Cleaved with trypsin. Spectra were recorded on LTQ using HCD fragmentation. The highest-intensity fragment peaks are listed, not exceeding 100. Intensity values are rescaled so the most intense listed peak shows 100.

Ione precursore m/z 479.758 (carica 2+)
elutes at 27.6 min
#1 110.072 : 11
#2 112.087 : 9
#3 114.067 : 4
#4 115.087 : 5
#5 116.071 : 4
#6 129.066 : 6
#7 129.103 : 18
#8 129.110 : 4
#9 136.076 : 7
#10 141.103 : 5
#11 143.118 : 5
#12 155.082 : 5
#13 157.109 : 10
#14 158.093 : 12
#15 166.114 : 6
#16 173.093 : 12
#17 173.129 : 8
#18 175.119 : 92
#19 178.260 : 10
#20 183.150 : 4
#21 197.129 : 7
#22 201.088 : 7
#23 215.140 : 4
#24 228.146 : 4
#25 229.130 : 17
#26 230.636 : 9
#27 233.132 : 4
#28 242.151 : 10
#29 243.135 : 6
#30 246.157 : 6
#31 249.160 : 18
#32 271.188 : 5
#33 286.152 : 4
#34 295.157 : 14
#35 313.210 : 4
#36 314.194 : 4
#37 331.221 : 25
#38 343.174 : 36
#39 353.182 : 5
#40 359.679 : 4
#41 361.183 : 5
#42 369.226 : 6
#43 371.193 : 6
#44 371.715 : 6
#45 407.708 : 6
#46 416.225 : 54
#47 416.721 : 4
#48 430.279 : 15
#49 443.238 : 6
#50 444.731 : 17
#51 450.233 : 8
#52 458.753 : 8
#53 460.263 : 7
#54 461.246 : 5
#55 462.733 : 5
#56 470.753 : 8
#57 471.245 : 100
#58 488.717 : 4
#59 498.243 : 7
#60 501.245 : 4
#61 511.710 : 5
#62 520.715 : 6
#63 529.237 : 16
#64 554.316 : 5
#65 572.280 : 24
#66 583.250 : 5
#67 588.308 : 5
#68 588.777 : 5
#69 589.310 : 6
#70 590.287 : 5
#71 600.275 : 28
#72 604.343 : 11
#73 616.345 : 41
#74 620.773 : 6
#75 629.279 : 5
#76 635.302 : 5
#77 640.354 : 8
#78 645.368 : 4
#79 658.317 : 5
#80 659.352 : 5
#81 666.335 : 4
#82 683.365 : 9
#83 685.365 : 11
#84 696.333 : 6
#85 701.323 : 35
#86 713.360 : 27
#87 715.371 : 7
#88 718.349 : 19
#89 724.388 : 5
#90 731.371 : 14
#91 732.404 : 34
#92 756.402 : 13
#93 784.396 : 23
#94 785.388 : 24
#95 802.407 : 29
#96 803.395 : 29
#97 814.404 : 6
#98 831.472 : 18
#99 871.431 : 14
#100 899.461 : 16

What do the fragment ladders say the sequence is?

Precursor m/z 479.758, charge 2+, neutral mass 957.501 Da.

y ions in order from the C-terminus, measured from water plus a proton (19.018):
y1 175.119: +156.101 = R
y2 246.157: +71.038 = A
y4 430.279: +184.122 = a mass that would fit A + L/I
y(n) 616.345: +186.066 = a mass that would fit W, or A + D, or E + G
y(n) 731.371: +115.026 = D
y(n) 802.407: +71.036 = A
Whole peptide (MH+) minus the last y ion: 156.10 = R

b series (read from the N-terminus; start 1.007, a proton):
b2 228.146: +227.139 = a mass that would fit A + R, or L/I + N, or Q + V
b3 343.174: +115.028 = D
b(n) 529.237: +186.063 = a mass that would fit W, or A + D, or E + G
b(n) 600.275: +71.038 = A
b(n) 713.360: +113.085 = L/I
b(n) 784.396: +71.036 = A
Last b -> MH+ - H2O (whole peptide): 156.10 = R

Combined: RAD(186.063 Da)ALAR. These steps give only the mass of each gap. Each L may be isoleucine.

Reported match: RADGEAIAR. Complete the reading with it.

- GE: calculated 186.064, observed 186.063
Calculated mass 957.499 Da; observed 957.501 Da.

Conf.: very high
Marked peaks: y1 175.119, y2 246.157, y4 430.279, y6 616.345, y7 731.371, y8 802.407, b2 228.146, b3 343.174, b5 529.237, b6 600.275, b7 713.360, b8 784.396, y1-H2O 157.109, y1-NH3 158.093, y2-NH3 229.130, y8-NH3 785.388, b6-NH3 583.250, b7-NH3 696.333, a5 501.245, a6 572.280, a7 685.365, a8 756.402, p-H2O++ 470.753, p-NH3++ 471.245, internal GEAI 371.193, immonium R-NH3 112.087